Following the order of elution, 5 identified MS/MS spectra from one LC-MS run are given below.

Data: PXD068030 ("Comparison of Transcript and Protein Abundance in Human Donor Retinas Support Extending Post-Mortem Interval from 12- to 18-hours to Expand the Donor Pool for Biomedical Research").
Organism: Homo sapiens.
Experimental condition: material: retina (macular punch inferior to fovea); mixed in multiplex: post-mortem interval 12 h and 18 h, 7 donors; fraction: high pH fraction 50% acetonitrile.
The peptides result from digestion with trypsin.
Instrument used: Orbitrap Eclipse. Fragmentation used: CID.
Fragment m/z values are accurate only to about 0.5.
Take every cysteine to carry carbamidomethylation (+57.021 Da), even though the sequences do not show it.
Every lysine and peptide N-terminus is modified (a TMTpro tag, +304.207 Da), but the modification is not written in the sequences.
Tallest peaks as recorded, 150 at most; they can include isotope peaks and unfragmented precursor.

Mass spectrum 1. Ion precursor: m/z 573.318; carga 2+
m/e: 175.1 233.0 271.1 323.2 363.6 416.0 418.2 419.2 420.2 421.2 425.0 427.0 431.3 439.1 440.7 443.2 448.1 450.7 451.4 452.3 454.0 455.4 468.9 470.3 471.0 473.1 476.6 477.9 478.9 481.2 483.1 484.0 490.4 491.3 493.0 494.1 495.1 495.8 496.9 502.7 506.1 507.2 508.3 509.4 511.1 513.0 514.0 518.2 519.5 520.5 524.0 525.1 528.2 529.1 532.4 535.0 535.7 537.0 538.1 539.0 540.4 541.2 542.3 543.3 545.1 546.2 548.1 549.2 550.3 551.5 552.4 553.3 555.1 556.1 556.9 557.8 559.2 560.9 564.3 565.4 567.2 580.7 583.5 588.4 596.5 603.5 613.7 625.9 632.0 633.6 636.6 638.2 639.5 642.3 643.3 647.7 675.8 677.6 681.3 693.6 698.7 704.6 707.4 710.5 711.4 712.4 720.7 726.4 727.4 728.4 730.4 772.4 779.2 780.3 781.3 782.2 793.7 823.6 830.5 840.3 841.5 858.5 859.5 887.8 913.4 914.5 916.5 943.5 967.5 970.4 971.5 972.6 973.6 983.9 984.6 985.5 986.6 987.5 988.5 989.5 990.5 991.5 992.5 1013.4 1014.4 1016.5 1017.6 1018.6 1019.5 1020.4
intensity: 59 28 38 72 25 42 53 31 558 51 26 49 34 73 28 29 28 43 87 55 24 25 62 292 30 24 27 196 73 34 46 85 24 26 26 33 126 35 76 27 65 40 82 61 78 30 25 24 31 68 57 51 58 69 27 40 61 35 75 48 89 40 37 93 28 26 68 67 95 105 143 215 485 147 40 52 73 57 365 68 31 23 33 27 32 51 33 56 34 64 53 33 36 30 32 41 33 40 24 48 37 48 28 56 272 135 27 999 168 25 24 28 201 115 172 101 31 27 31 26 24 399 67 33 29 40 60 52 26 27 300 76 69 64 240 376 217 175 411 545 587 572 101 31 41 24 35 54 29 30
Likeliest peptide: DSGFFLR, probability 0.95
Monoisotopic mass: 1144.6201 Da
Bonds covered: 4 of 6
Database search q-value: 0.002
Source protein: Retinaldehyde-binding protein 1 (RLBP1, P12271)
Residues whose order the peaks leave open: S2-F4
Explained peaks: [(726.4, "y_6"), (420.2, "b_1"), (858.5, "b_5"), (971.5, "b_6"), (711.4, "b_4"), (727.4, "y_6 iso1"), (712.4, "b_4 iso1"), (972.6, "b_6 iso1"), (859.5, "b_5 iso1"), (175.1, "y_1"), (421.2, "b_1 iso1")]

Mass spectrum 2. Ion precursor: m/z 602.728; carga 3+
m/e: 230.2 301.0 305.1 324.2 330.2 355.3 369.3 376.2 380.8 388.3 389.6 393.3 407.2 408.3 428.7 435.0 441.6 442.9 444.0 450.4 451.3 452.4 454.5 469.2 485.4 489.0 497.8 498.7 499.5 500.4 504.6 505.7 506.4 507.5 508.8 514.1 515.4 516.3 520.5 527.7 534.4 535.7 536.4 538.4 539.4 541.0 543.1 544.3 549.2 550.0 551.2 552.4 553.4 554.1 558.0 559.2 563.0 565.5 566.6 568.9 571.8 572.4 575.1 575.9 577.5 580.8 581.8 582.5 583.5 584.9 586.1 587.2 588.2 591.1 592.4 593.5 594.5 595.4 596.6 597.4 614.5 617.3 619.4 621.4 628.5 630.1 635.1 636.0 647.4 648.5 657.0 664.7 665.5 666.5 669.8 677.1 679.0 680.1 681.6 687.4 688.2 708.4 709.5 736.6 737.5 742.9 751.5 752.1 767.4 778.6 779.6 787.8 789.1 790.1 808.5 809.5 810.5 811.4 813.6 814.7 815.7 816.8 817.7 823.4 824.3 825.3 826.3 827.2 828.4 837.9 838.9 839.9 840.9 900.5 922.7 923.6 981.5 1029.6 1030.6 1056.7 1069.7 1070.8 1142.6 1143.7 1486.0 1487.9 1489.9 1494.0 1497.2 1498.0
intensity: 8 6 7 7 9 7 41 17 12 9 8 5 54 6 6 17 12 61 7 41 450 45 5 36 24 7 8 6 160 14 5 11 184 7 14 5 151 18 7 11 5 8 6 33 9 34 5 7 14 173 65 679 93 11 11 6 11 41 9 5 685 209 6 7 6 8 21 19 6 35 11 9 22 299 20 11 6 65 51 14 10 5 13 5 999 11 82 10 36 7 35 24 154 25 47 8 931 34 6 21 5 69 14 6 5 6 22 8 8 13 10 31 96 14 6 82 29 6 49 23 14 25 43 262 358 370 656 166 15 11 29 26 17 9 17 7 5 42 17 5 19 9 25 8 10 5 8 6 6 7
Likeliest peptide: KFLTLGSK, probability 0.90
Monoisotopic mass: 1805.1596 Da
Bonds covered: 7 of 7
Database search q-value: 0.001
Residues whose order the peaks leave open: none
Explained peaks: [(451.3, "y_1"), (550.0, "b_4++"), (499.5, "b_3++"), (809.5, "y_5"), (635.1, "b_6++"), (708.4, "y_4"), (595.4, "y_3"), (442.9, "b_2++"), (452.4, "y_1 iso1"), (369.3, "b_1++"), (541.0, "b_4-H2O++"), (538.4, "y_2"), (810.5, "y_5 iso1"), (709.5, "y_4 iso1"), (539.4, "y_2 iso1")]

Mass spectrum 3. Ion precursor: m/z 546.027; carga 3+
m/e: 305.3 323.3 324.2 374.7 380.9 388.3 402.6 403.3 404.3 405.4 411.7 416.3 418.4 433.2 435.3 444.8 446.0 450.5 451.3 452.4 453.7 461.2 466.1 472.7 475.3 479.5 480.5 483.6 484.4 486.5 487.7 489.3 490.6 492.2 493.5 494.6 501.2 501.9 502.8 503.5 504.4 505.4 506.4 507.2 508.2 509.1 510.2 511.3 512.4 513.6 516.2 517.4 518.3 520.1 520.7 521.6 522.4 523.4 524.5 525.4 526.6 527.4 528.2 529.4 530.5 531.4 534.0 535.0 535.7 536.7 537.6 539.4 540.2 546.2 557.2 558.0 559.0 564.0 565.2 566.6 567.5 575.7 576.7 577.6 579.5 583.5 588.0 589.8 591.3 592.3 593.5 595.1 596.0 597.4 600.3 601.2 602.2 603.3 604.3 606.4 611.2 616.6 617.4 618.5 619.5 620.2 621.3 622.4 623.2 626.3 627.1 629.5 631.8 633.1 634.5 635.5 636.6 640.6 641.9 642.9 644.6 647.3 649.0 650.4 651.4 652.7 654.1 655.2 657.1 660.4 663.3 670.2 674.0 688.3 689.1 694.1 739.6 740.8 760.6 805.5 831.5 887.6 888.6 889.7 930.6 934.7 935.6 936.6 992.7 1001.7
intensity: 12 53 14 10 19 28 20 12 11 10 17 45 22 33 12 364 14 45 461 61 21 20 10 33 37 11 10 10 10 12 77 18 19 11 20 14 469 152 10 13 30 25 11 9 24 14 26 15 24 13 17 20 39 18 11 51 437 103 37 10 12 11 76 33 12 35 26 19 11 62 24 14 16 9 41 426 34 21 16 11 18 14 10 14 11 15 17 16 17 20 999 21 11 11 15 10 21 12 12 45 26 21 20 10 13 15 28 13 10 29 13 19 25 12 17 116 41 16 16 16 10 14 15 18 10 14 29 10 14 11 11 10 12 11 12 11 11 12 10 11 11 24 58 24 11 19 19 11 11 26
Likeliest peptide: LASALAGLIAK, probability 0.99
Monoisotopic mass: 1635.0580 Da
Bonds covered: 5 of 10
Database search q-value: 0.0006
Source protein: Dystonin (DST, Q03001)
Residues whose order the peaks leave open: A2-G7
Explained peaks: [(593.5, "b_10++"), (501.2, "b_8++"), (451.3, "y_1"), (522.4, "y_2"), (558.0, "b_9++"), (444.8, "b_7++"), (635.5, "y_3"), (523.4, "y_2 iso1"), (452.4, "y_1 iso1"), (888.6, "b_7"), (636.6, "y_3 iso1"), (1001.7, "b_8"), (889.7, "b_7 iso1"), (418.4, "b_1")]

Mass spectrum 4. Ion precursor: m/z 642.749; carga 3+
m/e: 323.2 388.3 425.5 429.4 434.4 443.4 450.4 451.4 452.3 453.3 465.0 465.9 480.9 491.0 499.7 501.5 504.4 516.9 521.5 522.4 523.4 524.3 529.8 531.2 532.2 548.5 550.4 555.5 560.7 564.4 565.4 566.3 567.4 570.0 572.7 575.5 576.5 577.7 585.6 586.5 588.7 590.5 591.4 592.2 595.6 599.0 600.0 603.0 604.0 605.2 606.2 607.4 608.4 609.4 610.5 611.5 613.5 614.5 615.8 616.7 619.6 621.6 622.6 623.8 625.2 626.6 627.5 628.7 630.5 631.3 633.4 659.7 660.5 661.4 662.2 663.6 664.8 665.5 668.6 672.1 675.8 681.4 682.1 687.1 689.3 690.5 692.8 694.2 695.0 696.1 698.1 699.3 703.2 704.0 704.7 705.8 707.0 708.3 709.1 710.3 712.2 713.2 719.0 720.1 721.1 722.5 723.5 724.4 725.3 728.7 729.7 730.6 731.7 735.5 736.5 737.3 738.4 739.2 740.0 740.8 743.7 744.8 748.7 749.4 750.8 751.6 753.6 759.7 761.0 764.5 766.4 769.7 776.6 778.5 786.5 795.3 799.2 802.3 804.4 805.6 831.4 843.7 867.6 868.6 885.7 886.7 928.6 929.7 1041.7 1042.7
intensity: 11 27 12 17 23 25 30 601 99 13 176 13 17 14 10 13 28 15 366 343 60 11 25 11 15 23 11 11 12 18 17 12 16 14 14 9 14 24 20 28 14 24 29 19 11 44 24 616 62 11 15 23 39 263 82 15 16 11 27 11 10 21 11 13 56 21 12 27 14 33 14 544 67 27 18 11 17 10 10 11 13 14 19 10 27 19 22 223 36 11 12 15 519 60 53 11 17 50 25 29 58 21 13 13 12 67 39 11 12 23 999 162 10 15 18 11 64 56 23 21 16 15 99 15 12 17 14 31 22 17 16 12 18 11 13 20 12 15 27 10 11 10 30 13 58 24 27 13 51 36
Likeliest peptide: LVLLNAIYLSAK, probability 0.99
Monoisotopic mass: 1925.2211 Da
Bonds covered: 6 of 11
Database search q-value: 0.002
Source protein: Plasma protease C1 inhibitor (SERPING1, P05155)
Residues whose order the peaks leave open: L1-A6
Explained peaks: [(729.7, "b_11-H2O++"), (603.0, "b_8++"), (451.4, "y_1"), (659.7, "b_9++"), (703.2, "b_10++"), (521.5, "b_7++"), (522.4, "y_2"), (609.4, "y_3"), (694.2, "b_10-H2O++"), (465.0, "b_6++"), (452.3, "y_1 iso1"), (610.5, "y_3 iso1"), (722.5, "y_4"), (523.4, "y_2 iso1"), (1041.7, "b_7"), (723.5, "y_4 iso1"), (1042.7, "b_7 iso1"), (867.6, "y_5-H2O"), (591.4, "y_3-H2O"), (504.4, "y_2-H2O"), (928.6, "b_6"), (868.6, "y_5-H2O iso1"), (929.7, "b_6 iso1")]

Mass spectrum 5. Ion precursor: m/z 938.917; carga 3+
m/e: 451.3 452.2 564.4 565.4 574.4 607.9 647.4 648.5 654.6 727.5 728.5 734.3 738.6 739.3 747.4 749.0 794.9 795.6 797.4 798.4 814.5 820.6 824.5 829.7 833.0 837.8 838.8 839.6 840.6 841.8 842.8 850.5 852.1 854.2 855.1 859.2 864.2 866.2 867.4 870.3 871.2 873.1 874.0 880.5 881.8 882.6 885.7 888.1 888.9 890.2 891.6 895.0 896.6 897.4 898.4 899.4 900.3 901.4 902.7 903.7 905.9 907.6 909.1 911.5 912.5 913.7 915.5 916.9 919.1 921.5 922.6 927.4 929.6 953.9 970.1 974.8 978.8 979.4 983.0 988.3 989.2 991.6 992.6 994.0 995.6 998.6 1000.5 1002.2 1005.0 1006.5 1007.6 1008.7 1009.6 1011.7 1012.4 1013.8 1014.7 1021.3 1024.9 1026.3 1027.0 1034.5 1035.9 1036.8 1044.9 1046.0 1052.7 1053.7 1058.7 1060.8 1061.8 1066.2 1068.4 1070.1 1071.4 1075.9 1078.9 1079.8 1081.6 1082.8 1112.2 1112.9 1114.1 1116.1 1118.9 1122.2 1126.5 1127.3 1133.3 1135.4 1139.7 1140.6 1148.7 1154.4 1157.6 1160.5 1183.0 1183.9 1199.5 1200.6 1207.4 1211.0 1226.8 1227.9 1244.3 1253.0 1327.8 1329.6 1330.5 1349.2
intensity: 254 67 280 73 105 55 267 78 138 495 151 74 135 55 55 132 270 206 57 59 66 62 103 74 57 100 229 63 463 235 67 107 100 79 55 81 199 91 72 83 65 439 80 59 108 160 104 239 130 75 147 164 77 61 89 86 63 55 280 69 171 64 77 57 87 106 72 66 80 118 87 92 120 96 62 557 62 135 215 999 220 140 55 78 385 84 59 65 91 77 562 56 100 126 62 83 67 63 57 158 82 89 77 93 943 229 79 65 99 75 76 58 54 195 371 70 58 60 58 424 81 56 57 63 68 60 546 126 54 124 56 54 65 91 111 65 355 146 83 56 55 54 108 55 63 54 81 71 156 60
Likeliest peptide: SKPILCPALSSLVIYLK, probability 0.99
Monoisotopic mass: 2813.7274 Da
Bonds covered: 11 of 16
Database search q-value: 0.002
Source protein: 1-phosphatidylinositol 4,5-bisphosphate phosphodiesterase delta-4 (PLCD4, Q9BRC7)
Residues whose order the peaks leave open: S1-K2, P3-L5, P7-A8, L12-V13
Explained peaks: [(988.3, "b_13++"), (1044.9, "b_14++"), (1126.5, "b_15++"), (727.5, "y_3"), (840.6, "y_4"), (873.1, "b_11-H2O++"), (1183.0, "b_16++"), (564.4, "y_2"), (794.9, "b_9++"), (451.3, "y_1"), (841.8, "y_4 iso1"), (838.8, "b_10++"), (728.5, "y_3 iso1"), (654.6, "b_6++"), (738.6, "b_8++"), (921.5, "b_3 or y_5-H2O"), (1226.8, "y_8"), (574.4, "b_5++"), (824.5, "b_2"), (1052.7, "y_6"), (565.4, "y_2 iso1"), (452.2, "y_1 iso1"), (1053.7, "y_6 iso1"), (1139.7, "y_7"), (1227.9, "y_8 iso1")]